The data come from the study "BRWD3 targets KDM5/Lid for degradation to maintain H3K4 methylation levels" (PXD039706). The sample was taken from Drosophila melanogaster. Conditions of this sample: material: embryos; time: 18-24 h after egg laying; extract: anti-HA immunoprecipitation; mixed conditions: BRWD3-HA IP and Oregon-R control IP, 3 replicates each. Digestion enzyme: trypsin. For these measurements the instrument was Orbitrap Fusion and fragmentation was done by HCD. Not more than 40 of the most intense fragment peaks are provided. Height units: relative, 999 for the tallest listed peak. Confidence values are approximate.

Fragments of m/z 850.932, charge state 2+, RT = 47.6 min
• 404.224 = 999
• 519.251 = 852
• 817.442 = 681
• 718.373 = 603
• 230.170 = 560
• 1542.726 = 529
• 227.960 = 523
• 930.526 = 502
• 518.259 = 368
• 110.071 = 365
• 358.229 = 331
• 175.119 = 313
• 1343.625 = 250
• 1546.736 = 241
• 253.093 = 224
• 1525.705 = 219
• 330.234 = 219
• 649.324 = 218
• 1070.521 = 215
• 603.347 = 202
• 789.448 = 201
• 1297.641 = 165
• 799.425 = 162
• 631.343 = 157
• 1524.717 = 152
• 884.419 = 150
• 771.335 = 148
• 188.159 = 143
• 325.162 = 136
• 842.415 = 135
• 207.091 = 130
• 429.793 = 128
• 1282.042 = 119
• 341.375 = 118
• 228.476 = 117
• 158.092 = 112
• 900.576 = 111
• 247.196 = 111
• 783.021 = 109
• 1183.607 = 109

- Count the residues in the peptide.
  13 residues long.

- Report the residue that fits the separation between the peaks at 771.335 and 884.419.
  Observed difference: 113.084. Matching residue: leucine or isoleucine (L/I). Residue mass: 113.084.

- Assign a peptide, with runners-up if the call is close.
  [+229.1629]-QC[+57.0215]ISVLHDDATGR (very strong, 99%)

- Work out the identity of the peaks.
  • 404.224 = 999 y4
• 519.251 = 852 y5
• 817.442 = 681 b5
• 718.373 = 603 b4
• 230.170 = 560 tag ion
• 1542.726 = 529 none
• 227.960 = 523 none
• 930.526 = 502 b6
• 518.259 = 368 b2
• 110.071 = 365 imm(H)
• 358.229 = 331 b1
• 175.119 = 313 y1
• 1343.625 = 250 y12
• 1546.736 = 241 none
• 253.093 = 224 int(HD)
• 1525.705 = 219 none
• 330.234 = 219 a1
• 649.324 = 218 b9(2+)
• 1070.521 = 215 y10
• 603.347 = 202 a3
• 789.448 = 201 a5
• 1297.641 = 165 b9
• 799.425 = 162 b5-18
• 631.343 = 157 b3
• 1524.717 = 152 none
• 884.419 = 150 y8
• 771.335 = 148 y7
• 188.159 = 143 none
• 325.162 = 136 none
• 842.415 = 135 prec-17(2+)
• 207.091 = 130 none
• 429.793 = 128 none
• 1282.042 = 119 none
• 341.375 = 118 none
• 228.476 = 117 none
• 158.092 = 112 y1-17
• 900.576 = 111 none
• 247.196 = 111 none
• 783.021 = 109 none
• 1183.607 = 109 y11

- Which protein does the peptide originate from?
  Serine protease ndl (ndl, P98159), residues 2150 to 2162.

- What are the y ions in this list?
  y1, y4, y5, y7, y8, y10, y11 and y12.